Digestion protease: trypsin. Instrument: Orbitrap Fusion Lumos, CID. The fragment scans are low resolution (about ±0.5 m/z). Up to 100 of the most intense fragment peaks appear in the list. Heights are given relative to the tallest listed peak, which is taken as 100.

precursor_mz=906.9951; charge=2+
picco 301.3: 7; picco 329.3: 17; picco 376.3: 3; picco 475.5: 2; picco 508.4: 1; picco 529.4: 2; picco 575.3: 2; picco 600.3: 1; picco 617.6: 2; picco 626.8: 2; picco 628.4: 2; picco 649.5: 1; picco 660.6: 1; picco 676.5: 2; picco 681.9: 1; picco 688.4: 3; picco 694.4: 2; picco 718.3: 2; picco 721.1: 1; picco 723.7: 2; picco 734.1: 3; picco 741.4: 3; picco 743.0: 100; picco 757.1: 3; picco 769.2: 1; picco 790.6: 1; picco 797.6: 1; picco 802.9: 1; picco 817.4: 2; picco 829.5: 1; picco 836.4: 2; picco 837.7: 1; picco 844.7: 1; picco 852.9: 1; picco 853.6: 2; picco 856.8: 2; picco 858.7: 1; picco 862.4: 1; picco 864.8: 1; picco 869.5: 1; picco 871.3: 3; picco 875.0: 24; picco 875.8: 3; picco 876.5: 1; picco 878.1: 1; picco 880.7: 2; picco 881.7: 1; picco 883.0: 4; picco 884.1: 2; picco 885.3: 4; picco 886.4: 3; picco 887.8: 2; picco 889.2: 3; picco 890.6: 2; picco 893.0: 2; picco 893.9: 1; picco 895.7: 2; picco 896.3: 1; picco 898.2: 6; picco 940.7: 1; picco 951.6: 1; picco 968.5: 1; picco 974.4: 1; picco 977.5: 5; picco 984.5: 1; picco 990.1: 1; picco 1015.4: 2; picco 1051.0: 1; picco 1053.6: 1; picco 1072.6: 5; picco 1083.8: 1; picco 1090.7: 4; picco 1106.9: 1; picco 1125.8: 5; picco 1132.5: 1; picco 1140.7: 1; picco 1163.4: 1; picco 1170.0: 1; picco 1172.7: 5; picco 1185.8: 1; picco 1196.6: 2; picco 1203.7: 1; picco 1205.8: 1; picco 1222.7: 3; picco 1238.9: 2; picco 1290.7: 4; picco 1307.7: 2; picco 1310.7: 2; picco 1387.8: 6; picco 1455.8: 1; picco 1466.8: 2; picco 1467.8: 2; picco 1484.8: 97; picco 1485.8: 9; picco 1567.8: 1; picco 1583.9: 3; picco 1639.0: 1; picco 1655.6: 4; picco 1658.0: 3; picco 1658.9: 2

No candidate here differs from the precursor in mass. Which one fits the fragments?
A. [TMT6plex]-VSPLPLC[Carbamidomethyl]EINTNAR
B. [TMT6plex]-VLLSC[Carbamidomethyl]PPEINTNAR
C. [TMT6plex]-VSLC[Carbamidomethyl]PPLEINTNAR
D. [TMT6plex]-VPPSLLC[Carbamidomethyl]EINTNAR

D, peptide [TMT6plex]-VPPSLLC[Carbamidomethyl]EINTNAR.

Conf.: 99%
Ions assigned: y13^2 = 743.0, y13 = 1484.8, b1 = 329.3, y13 M+1 = 1485.8, a1 = 301.3, prec-18^2 = 898.2, y12 = 1387.8, y8 = 977.5, b8 = 1125.8, y9-18 = 1072.6, y9 = 1090.7, y11 = 1290.7, y13-18^2 = 734.1, y6 = 688.4, y5 = 575.3, y13-17 = 1467.8, y7 = 817.4